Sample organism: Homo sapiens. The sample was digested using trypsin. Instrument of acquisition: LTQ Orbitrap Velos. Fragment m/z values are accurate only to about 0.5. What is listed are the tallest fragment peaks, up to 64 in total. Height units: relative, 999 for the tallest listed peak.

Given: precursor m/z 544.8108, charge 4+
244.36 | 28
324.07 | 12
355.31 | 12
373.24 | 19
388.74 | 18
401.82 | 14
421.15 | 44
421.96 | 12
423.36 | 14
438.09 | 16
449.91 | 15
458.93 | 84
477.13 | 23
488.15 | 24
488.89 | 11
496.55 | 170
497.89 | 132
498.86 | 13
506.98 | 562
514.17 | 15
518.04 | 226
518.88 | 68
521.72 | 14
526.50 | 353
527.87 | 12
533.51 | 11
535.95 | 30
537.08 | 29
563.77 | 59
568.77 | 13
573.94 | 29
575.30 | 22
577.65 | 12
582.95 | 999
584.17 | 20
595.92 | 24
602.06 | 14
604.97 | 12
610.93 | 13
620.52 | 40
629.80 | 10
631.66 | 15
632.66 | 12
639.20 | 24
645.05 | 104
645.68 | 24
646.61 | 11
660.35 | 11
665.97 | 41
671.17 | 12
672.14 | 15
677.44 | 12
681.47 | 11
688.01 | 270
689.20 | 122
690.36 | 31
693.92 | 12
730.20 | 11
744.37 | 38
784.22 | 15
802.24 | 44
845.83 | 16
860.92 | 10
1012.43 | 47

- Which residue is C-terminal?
  Lysine (K).

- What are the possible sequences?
  RRVNSLPEVLPILNSDEPK (99%)

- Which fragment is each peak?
  582.95 → b_10(2+)
506.98 → y_9(2+)
526.50 → b_9(2+)
688.01 → b_12(2+)
518.04 → b_9-NH3(2+)
496.55 → b_13(3+)
497.89 → y_9-H2O(2+)
645.05 → b_17(3+)
458.93 → b_12(3+)
1012.43 → y_9
802.24 → y_7
744.37 → b_13(2+)
573.94 → b_10-H2O(2+)
488.15 → y_4
575.30 → y_5

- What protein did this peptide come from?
  Integrin alpha-6 (ITGA6, P23229), residues 634 to 652.

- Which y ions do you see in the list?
  y4, y5, y7 and y9.

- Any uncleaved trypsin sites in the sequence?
  2, located after R1 and R2.

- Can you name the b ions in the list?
  b9, b10, b12, b13 and b17.